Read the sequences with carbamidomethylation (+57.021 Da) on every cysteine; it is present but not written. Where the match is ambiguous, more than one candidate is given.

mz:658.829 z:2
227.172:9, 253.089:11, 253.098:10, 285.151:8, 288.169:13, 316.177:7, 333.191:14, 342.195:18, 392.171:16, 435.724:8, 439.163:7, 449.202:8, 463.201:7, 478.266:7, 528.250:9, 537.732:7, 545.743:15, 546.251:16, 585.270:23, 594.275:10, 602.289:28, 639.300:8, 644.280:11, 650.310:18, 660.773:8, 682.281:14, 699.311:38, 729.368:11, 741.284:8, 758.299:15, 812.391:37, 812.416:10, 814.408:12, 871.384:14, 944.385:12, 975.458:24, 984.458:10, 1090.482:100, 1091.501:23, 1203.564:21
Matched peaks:
y2 +WK: 333.191
y4 +HD: 585.270
y5 +N: 699.311
y6 +L: 812.391
y7 +Y: 975.458
y8 +D: 1090.482
y8²⁺: 545.743
y9 +L: 1203.564
y9²⁺: 602.289
b2 +LL: 227.172
b3 +D: 342.195
b8: 984.458
y5-NH3: 682.281
parent-NH3²⁺: 650.310
internal-HD: 253.089
internal-HDW: 439.163
internal-YLNH: 528.250
Peptide: LLDYLNHDWK 99%
Calculated mass: 1315.6561 Da | Intensity explained: 61% | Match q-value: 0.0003

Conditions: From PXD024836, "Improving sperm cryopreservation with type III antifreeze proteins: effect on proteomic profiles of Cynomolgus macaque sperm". The sample: organism: Macaca fascicularis; material: sperm. The proteins were cleaved with trypsin. The instrument in this experiment was timsTOF Pro.